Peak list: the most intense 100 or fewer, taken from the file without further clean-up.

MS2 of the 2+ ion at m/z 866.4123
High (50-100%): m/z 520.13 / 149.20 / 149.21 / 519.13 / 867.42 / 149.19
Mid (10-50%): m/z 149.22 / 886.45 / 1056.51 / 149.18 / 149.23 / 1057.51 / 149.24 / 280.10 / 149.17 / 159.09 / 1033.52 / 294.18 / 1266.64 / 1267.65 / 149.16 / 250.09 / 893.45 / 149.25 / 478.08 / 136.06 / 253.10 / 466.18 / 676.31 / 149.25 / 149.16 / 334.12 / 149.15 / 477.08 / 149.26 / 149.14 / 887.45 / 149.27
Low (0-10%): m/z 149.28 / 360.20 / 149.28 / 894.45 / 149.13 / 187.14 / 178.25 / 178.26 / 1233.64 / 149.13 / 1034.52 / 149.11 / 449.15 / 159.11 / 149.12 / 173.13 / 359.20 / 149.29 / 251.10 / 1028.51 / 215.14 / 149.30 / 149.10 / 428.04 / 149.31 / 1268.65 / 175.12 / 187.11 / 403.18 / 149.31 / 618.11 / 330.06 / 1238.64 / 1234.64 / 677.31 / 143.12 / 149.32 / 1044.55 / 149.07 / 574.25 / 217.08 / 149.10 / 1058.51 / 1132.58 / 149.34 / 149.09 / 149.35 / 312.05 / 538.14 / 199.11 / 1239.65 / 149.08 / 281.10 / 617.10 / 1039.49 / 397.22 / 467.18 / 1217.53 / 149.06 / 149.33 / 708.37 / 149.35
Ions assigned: 280.10 y_2 +M(+15.99)N, 466.18 y_3 +W, 676.31 y_5 +PI, 215.14 b_2 +TL, 708.37 b_6, 893.45 b_8 +GQ, 1056.51 b_9 +Y, 1266.64 b_11 +PI, 449.15 y_3-NH3, 1039.49 b_9-NH3, 187.14 a_2, 1028.51 a_9, 159.09 Imm-W, 281.10 y_2 13C, 467.18 y_3 13C, 677.31 y_5 13C, 894.45 b_8 13C, 1057.51 b_9 13C, 1058.51 b_9 13C2, 1267.65 b_11 13C, 1268.65 b_11 13C2
Proposed sequence: TLLDQHGQYPIWM(+15.99)N
Posterior probability: 80%
Close rivals: none found

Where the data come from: Source organism: Homo sapiens. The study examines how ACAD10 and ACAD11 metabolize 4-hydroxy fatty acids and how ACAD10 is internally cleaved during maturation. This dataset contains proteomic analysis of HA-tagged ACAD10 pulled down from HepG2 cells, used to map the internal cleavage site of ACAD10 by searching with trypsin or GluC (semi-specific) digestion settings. For digestion, trypsin was used. Spectra were recorded on Orbitrap Fusion Lumos using HCD fragmentation.